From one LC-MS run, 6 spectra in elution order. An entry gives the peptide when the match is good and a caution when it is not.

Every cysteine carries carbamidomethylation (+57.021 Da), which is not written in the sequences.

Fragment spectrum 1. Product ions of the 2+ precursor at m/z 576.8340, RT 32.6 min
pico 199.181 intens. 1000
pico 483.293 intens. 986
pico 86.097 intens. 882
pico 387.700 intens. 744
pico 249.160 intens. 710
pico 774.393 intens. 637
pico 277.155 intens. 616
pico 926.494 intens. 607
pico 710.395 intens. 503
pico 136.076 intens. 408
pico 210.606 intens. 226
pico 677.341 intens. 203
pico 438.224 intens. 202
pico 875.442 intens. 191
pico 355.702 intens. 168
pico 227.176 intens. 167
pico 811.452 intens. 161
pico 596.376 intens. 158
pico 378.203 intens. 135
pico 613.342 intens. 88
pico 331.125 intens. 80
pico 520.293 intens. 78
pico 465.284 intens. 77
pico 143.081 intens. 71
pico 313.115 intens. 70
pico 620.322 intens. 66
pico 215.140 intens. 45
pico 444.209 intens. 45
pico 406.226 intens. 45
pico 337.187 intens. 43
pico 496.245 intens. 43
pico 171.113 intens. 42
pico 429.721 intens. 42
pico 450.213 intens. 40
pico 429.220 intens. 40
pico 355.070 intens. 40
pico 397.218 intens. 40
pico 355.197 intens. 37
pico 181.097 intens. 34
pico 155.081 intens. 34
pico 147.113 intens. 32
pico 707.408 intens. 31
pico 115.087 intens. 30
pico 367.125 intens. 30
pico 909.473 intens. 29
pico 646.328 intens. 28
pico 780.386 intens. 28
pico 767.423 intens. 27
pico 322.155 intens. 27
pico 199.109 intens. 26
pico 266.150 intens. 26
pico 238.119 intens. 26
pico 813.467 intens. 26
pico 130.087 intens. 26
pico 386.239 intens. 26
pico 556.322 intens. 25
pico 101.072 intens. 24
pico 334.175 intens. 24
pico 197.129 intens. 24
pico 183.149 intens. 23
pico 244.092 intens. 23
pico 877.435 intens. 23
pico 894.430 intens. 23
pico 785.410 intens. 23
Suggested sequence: LIN[Deamidated]SQLPPAAK
ID confidence: leaning
Could also be: LINSQ[Deamidated]LPPAAK (doubtful)
Protein match: ATP-dependent Clp protease regulatory subunit (clpC, Q55662)
Protein's organism: Synechocystis sp.
Ions assigned, taking the likeliest candidate:
a2 199.181
y5 483.293
L/I immonium 86.097
y9 926.494
b2 227.176
y6 596.376
N[Deamidated]SQ internal 331.125
y10++ 520.293
AA internal 143.081
N[Deamidated]SQ-H2O internal 313.115
IN[Deamidated]SQ internal 444.209
PPAA internal 337.187
y1 147.113
y7-NH3 707.408
AA-CO internal 115.087
y9-NH3 909.473
b7 767.423
PPA internal 266.150
y1-NH3 130.087
y4 386.239
Q immonium 101.072

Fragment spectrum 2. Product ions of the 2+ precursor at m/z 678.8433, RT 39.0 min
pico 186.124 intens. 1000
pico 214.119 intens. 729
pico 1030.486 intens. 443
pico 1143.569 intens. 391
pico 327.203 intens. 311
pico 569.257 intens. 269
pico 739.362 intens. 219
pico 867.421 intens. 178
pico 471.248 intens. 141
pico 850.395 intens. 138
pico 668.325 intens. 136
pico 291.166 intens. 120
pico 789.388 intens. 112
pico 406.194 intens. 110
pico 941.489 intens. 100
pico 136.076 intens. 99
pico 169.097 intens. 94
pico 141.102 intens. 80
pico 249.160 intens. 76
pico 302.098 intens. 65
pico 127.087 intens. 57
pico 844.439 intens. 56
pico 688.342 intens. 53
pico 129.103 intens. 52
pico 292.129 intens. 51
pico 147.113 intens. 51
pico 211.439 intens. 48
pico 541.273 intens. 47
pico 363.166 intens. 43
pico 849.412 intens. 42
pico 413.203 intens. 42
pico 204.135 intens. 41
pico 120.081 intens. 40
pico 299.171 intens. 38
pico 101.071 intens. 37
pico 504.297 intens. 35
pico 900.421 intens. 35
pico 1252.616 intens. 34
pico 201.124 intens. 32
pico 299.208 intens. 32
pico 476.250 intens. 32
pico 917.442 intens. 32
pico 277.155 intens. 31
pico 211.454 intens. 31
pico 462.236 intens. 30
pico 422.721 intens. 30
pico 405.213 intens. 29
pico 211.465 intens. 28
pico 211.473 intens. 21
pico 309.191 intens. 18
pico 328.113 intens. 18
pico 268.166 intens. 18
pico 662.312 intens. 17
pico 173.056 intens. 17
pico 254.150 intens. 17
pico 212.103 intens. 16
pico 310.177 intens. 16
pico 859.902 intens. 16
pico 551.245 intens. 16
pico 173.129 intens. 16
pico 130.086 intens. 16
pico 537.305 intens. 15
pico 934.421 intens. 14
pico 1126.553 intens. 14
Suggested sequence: NVLYQAVYN[Deamidated]SGK
ID confidence: confident
Could also be: none
PTMs: deamidation on N9
Protein match: Proline--tRNA ligase (proS, P73942)
Protein's organism: Synechocystis sp.
Ions assigned:
a2 186.124
b2 214.119
y9 1030.486
y10 1143.569
b3 327.203
y5 569.257
y7 739.362
y8 867.421
y8-NH3 850.395
y6 668.325
y3 291.166
y4 406.194
Y immonium 136.076
LY-CO internal 249.160
y1-H2O 129.103
YQ internal 292.129
y1 147.113
YQA internal 363.166
y8-H2O 849.412
y2 204.135
QAV internal 299.171
Q immonium 101.071
a3 299.208
LYQA internal 476.250
LY internal 277.155
YQAV internal 462.236
LYQ internal 405.213
b3-H2O 309.191
b3-NH3 310.177
y5-H2O 551.245
y1-NH3 130.086

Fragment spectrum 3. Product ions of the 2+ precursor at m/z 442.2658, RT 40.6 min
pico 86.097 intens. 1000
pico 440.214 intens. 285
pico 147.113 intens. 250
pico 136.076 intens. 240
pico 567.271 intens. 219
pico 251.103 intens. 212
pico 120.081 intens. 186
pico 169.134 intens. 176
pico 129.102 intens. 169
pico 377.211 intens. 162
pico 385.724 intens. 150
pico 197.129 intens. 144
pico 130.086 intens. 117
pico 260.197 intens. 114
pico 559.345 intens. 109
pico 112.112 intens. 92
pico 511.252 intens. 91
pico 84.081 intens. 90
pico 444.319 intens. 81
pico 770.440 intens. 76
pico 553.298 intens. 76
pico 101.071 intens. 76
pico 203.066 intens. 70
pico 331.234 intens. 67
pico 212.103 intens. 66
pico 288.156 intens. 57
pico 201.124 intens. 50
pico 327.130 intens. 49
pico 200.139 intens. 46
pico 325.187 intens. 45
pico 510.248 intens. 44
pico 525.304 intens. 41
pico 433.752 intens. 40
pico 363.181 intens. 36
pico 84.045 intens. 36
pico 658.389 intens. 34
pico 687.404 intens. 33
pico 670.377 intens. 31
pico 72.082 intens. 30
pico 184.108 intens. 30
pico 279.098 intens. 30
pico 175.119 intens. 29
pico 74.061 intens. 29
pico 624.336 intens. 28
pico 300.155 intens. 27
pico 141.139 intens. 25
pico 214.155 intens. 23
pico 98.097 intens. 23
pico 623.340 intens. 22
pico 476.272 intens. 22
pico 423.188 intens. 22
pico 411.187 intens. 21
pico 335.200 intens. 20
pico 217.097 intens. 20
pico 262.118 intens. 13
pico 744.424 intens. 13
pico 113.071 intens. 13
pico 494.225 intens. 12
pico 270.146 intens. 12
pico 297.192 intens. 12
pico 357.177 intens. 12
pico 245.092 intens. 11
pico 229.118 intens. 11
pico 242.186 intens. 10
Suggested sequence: [Delta:H(2)C(2)]-LGQDLALK
ID confidence: leaning
Could also be: none
Ions assigned:
L/I immonium 86.097
b4 440.214
y1 147.113
a2 169.134
y1-H2O 129.102
b2 197.129
y1-NH3 130.086
y2 260.197
y5 559.345
a1 112.112
K-NH3 immonium 84.081
y4 444.319
b5 553.298
Q immonium 101.071
y3 331.234
DL-CO internal 201.124
b3 325.187
a5 525.304
precursor-NH3++ 433.752
Q-NH3 immonium 84.045
y6 687.404
y6-NH3 670.377
b6 624.336
DLA internal 300.155
b4-NH3 423.188
y6-H2O++ 335.200
y7 744.424
a3 297.192
QDL internal 357.177
DL internal 229.118
y2-H2O 242.186

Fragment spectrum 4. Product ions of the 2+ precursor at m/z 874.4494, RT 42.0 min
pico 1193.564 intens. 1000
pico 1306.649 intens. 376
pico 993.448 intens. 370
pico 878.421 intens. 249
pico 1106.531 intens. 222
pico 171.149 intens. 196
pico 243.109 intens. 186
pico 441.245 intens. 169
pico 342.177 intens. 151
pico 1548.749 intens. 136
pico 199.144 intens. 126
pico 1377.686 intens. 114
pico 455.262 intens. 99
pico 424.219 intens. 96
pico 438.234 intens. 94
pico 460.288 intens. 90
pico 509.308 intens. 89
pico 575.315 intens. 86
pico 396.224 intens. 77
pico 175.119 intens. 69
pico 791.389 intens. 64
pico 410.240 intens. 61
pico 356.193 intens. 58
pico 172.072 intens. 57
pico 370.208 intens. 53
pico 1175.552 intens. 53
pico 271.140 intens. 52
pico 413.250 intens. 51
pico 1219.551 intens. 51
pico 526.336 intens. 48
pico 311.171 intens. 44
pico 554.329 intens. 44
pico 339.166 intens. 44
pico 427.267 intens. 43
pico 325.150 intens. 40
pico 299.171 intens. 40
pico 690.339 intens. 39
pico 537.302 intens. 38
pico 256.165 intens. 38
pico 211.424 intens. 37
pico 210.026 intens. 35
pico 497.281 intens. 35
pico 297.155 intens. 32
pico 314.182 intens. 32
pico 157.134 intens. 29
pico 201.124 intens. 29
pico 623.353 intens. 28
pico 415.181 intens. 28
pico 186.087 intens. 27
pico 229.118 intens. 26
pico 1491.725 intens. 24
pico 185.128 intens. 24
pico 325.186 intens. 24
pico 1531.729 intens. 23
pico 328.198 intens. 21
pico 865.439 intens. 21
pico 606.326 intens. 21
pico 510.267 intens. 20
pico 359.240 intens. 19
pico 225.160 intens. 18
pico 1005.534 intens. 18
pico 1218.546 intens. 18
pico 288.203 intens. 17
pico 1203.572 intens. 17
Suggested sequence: VVGNAISLDSTDDTALR at M+1
ID confidence: confident
Could also be: none
PTMs: none
Protein match: Sll0493 protein (sll0493, Q55496)
Protein's organism: Synechocystis sp.
Ions assigned:
y11 1193.564
y12 1306.649
y9 993.448
y8 878.421
y10 1106.531
a2 171.149
GNA internal 243.109
b5 441.245
VGNA internal 342.177
y15 1548.749
b2 199.144
y13 1377.686
b5-NH3 424.219
y4 460.288
y5 575.315
y1 175.119
y7 791.389
GNAI internal 356.193
GN internal 172.072
b4 370.208
y11-H2O 1175.552
VGN internal 271.140
a5 413.250
a6 526.336
b6 554.329
NAI internal 299.171
y6 690.339
b6-NH3 537.302
b3 256.165
AI-CO internal 157.134
IS internal 201.124
b7-H2O 623.353
NA internal 186.087
LD internal 229.118
y14 1491.725
AI internal 185.128
y15-NH3 1531.729
precursor-NH3++ 865.439
y3 359.240
y2 288.203

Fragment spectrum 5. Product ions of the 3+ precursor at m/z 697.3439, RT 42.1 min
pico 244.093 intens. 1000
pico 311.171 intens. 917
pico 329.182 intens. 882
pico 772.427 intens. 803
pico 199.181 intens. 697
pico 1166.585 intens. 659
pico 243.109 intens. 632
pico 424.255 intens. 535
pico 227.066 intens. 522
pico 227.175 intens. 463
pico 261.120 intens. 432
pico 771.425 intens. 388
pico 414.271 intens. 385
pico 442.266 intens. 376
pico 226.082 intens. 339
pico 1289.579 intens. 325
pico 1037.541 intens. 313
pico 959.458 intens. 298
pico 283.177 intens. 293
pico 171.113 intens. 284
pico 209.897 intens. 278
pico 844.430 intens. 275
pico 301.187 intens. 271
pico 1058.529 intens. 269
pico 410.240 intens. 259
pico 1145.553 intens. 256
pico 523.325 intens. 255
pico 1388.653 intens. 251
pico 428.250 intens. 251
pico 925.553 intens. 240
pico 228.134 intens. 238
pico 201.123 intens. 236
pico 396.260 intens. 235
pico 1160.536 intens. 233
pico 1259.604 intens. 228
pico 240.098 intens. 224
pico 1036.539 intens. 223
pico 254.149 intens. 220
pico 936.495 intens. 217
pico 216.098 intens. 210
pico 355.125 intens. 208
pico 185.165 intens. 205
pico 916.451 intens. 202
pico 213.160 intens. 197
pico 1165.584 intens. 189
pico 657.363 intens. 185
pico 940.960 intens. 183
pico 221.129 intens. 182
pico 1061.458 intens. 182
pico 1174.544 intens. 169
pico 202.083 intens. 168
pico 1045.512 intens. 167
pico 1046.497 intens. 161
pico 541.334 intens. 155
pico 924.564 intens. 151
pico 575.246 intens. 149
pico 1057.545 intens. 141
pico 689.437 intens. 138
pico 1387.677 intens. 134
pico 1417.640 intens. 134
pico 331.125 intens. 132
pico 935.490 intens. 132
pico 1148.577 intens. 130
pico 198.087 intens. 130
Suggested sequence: LGGTIVN[Deamidated]IRPYQADSNEQN
ID confidence: doubtful
Could also be: LGGTIVNIRPYQ[Deamidated]ADSNEQN (doubtful); LGGTIVNIRPYQADSN[Deamidated]EQN (doubtful)
Ions assigned, taking the likeliest candidate:
y2-NH3 244.093
b4-H2O 311.171
b4 329.182
y2-H2O 243.109
b5-H2O 424.255
y2 261.120
a5 414.271
b5 442.266
b2 171.113
a4 301.187
b6-H2O 523.325
b9 925.553
b3 228.134
GGT internal 216.098
b12++ 657.363
precursor++ 1045.512
b6 541.334
PYQAD internal 575.246
y12-NH3 1417.640
SNE internal 331.125
GGT-H2O internal 198.087

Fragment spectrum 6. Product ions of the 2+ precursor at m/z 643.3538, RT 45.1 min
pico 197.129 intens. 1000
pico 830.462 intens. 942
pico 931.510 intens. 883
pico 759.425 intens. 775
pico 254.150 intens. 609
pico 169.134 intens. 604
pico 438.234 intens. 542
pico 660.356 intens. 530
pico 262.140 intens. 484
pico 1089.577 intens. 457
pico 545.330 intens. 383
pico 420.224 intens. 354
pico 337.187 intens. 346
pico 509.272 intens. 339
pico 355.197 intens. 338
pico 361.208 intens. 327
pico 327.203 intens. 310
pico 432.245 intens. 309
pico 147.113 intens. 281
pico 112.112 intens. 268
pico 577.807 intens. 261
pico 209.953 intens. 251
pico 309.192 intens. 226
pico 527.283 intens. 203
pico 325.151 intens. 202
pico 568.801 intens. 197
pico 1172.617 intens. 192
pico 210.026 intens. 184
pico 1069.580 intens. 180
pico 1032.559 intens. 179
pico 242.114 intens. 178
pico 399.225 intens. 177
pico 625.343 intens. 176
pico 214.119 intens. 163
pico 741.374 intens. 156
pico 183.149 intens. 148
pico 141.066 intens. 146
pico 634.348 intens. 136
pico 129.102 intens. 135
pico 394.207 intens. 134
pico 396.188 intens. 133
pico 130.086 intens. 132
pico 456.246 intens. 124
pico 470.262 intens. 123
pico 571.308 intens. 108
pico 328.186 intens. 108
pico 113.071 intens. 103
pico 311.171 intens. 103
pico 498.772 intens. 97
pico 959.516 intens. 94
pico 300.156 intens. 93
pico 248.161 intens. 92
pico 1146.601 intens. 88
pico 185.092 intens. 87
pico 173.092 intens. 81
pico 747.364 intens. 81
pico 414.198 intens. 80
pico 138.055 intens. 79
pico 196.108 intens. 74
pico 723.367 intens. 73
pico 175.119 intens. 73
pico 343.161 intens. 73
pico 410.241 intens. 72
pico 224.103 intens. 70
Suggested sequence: [Delta:H(2)C(2)]-LGGTTAVDLAVDK
ID confidence: fairly confident
Could also be: none
PTMs: an acetaldehyde adduct on the N-terminus
Protein match: Group 1 truncated hemoglobin GlbN (glbN, P73925)
Protein's organism: Synechocystis sp.
Ions assigned:
b2 197.129
y8 830.462
y9 931.510
y7 759.425
b3 254.150
a2 169.134
b5-H2O 438.234
y6 660.356
y2 262.140
y11 1089.577
y5 545.330
b4-H2O 337.187
b6-H2O 509.272
b4 355.197
y3 361.208
a4 327.203
y4 432.245
y1 147.113
a1 112.112
b6 527.283
y10 1032.559
AVDL internal 399.225
b8 741.374
precursor-H2O++ 634.348
y1-H2O 129.102
y1-NH3 130.086
b5 456.246
VDL internal 328.186
DLA internal 300.156
y12 1146.601
TA internal 173.092
b8-H2O 723.367

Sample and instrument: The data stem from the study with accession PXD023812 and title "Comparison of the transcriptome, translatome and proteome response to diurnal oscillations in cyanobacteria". The sample under study is from Synechocystis sp. PCC 6803 substr. GT-I. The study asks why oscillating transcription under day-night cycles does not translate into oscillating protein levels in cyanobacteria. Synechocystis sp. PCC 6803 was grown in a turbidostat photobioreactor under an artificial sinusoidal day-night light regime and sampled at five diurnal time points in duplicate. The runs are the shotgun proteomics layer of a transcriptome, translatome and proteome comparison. Conditions of this sample: strain: PCC 6803 substrain GT-I; material: cells; medium: BG-11; setting: turbidostat photobioreactor, artificial day-night light regime, 7% CO2. Digestion was done with trypsin. Instrument used: Q Exactive HF. Fragmentation used: HCD.